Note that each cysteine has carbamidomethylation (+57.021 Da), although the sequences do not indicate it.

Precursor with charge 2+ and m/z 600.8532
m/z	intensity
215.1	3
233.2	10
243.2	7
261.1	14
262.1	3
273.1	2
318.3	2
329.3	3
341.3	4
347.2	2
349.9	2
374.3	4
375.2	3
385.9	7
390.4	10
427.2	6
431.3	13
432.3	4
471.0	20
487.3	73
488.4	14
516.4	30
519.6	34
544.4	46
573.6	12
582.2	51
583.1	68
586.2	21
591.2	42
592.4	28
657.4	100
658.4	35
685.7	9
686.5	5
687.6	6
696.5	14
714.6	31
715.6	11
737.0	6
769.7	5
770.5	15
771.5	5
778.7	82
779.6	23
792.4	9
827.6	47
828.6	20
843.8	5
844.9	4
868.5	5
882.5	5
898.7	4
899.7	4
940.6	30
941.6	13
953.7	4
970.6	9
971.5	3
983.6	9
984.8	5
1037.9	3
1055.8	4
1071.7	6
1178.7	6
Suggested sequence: FLLGIGIPGDAK
Confidence: 99%
Mods: none; Elemental formula: C57H93N13O15; Calculated monoisotopic mass: 1199.6914 Da; Cleavages seen: 8 of 11; Neutral mass: 1199.692 Da
Peak identities: a2 (233.2) | b2-H2O (243.2) | b2 (261.1) | y7^2+ (329.3) | b3 (374.3) | y8^2+ (385.9) | y4 (390.4) | b4 (431.3) | b4 isotope (432.3) | y10^2+ (471.0) | y5 (487.3) | y5 isotope (488.4) | a5 (516.4) | b5 (544.4) | y7 (657.4) | y7 isotope (658.4) | b7-H2O (696.5) | b7 (714.6) | b7 isotope (715.6) | y8 (770.5) | y8 isotope (771.5) | y9 (827.6) | y9 isotope (828.6) | b9 (868.5) | y10 (940.6) | y10 isotope (941.6) | b10 (983.6) | b10 isotope (984.8)

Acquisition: This sample is of Populus tremula x Populus alba origin. Sample conditions: strain: INRA 717-1B4; material: leaf; extract: chitin bead affinity pull-down, SDS-PAGE gel slice in-gel tryptic digest. The digest was prepared with trypsin. The mass spectrometer used for acquisition was LTQ Orbitrap Velos. Low-resolution MS/MS; allow 0.5 m/z on fragment masses.